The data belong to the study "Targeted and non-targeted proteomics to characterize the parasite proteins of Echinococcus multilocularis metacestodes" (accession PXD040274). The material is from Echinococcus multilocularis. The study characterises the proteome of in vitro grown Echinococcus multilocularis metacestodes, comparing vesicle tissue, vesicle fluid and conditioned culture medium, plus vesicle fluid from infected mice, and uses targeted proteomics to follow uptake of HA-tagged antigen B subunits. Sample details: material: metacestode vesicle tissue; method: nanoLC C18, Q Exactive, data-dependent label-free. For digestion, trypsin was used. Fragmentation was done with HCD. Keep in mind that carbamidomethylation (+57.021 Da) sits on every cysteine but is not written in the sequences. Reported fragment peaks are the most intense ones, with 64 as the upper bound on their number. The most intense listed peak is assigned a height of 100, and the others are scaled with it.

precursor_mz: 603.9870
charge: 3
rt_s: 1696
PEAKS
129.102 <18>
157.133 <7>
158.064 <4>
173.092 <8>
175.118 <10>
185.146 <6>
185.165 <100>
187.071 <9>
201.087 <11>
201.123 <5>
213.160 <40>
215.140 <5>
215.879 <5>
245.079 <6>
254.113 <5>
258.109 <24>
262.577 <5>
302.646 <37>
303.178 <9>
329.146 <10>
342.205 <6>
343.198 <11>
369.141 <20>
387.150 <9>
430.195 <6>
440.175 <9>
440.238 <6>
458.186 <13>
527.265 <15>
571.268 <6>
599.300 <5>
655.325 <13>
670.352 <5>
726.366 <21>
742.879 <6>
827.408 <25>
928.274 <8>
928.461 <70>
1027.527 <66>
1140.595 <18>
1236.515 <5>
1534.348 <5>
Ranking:
1. VIEAADAIVTTAQSHQR - 99%
Calculated mass: 1808.9381 Da
Share of listed intensity explained: 72%
Backbone bonds with an ion: 13 of 16
Protein match: ATP-dependent 6-phosphofructokinase (EmuJ_001128600, A0A068YG69)
Protein positions: 223-239
Organism: Echinococcus multilocularis
Measured neutral mass: 1808.939 Da
Order not fixed by the main ion series: V1-I2, A4-D6
Matched peaks: 173.092 [int(TA)], 175.118 [y(1)], 185.165 [a(2)], 187.071 [int(AD)], 201.087 [int(EA)], 201.123 [int(VT)], 213.160 [b(2)], 258.109 [int(AAD)], 303.178 [y(2)], 329.146 [int(AADA)], 342.205 [b(3)], 387.150 [int(EAAD)], 440.238 [y(3)], 527.265 [y(4)], 599.300 [b(6)], 655.325 [y(5)], 670.352 [b(7)], 726.366 [y(6)], 827.408 [y(7)], 928.461 [y(8)], 1027.527 [y(9)], 1140.595 [y(10)]